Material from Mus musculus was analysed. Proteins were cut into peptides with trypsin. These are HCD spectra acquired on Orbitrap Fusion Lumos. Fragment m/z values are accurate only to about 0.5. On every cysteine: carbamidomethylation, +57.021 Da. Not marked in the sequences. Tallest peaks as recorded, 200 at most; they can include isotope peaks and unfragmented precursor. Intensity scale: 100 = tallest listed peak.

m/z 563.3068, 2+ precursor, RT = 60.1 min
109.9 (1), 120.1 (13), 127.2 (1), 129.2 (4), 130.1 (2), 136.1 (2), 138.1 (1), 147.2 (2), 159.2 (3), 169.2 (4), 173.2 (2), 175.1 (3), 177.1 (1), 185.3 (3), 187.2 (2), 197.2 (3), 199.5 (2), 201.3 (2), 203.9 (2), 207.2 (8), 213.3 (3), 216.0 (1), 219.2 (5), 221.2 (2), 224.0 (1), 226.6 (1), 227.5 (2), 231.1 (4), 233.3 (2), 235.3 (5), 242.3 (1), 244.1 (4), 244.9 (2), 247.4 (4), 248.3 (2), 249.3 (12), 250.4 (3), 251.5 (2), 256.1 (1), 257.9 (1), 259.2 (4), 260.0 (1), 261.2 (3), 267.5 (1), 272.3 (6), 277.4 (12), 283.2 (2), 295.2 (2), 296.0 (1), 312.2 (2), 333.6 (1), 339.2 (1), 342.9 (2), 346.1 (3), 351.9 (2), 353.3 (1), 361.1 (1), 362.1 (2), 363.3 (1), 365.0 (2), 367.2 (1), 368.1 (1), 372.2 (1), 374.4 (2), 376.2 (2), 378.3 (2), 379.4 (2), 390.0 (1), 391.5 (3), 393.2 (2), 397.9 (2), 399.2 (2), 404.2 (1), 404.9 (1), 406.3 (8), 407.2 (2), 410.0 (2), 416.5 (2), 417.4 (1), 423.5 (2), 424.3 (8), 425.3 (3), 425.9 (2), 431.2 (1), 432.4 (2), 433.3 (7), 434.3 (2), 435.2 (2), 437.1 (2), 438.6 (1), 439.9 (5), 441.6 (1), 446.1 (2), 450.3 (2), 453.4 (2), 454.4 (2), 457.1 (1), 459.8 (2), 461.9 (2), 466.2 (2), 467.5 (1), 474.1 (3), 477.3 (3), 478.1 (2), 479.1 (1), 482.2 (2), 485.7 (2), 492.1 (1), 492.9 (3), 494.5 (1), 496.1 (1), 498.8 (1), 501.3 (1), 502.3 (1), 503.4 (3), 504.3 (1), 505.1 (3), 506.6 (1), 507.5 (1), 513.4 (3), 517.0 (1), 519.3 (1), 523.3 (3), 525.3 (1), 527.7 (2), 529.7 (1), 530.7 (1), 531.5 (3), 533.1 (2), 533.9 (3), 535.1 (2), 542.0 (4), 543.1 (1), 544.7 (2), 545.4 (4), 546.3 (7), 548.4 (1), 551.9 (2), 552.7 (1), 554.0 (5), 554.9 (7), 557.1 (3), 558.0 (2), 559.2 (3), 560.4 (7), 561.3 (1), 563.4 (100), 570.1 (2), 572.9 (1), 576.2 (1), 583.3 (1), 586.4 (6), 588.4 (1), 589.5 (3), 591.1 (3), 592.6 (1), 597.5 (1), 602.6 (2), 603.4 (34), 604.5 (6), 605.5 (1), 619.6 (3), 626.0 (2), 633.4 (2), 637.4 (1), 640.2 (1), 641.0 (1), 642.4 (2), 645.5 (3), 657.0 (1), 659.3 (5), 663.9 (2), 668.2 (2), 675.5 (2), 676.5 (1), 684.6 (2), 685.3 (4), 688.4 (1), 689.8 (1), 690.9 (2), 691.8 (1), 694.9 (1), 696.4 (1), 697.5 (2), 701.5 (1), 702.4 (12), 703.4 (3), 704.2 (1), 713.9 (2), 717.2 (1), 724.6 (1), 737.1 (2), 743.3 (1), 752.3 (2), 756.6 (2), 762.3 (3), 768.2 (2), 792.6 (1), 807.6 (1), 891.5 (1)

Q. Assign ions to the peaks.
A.
346.1,y2
433.3,y3
546.3,y4
603.4,y5
702.4,y6
277.4,b2
424.3,b3
523.3,b4
586.4,y5-NH3
259.2,b2-H2O
406.3,b3-H2O
762.3,b7-H2O
249.3,a2
120.1,Imm-F
407.2,b3-H2O 13C
434.3,y3 13C
604.5,y5 13C
703.4,y6 13C

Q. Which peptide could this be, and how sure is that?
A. {"EFFVGLSK(+43.01)R": "highly likely, 90%"}

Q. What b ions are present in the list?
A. b2, b3 and b4.